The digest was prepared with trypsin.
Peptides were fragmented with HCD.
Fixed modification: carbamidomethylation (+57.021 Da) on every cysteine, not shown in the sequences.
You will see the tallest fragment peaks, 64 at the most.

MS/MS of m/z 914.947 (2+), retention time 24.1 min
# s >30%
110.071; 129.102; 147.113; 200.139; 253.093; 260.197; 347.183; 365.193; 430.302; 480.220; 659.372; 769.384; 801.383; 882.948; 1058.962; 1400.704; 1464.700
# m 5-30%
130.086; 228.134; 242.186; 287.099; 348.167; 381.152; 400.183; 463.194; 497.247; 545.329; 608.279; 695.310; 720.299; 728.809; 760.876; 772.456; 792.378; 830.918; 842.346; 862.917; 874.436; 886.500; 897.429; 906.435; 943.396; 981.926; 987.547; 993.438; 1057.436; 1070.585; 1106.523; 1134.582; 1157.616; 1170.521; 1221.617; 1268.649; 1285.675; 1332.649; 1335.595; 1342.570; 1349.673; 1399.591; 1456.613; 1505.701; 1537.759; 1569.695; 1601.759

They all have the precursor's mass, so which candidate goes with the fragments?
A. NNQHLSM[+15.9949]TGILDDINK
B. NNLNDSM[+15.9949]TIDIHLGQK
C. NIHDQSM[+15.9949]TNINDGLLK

Answer: C
Count of matched b and y ions: 1 for A, 1 for B and 27 for C.

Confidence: 99%
Peaks accounted for:
110.071	H immonium
129.102	y1-H2O
130.086	y1-NH3
147.113	y1
200.139	a2
228.134	b2
242.186	y2-H2O
253.093	int HD
260.197	y2
287.099	int NDG
347.183	b3-H2O
348.167	b3-NH3
365.193	b3
381.152	int HDQ
400.183	int INDG
430.302	y4
463.194	b4-NH3
480.220	b4
545.329	y5
608.279	b5
659.372	y6
695.310	b6
720.299	b13-NH3 2+
728.809	b13 2+
769.384	y14-CH4SO 2+
772.456	y7
792.378	y14-H2O 2+
801.383	y14 2+
842.346	b7
882.948	precursor-CH4SO 2+
886.500	y8
906.435	precursor-NH3 2+
943.396	b8
987.547	y9
993.438	b9-CH4SO
1057.436	b9
1070.585	y10-CH4SO
1106.523	b10-CH4SO
1134.582	y10
1157.616	y11-CH4SO
1170.521	b10
1221.617	y11
1285.675	y12-CH4SO
1332.649	y12-NH3
1335.595	b12-CH4SO
1349.673	y12
1399.591	b12
1400.704	y13-CH4SO
1456.613	b13
1464.700	y13
1505.701	b14-CH4SO
1537.759	y14-CH4SO
1569.695	b14
1601.759	y14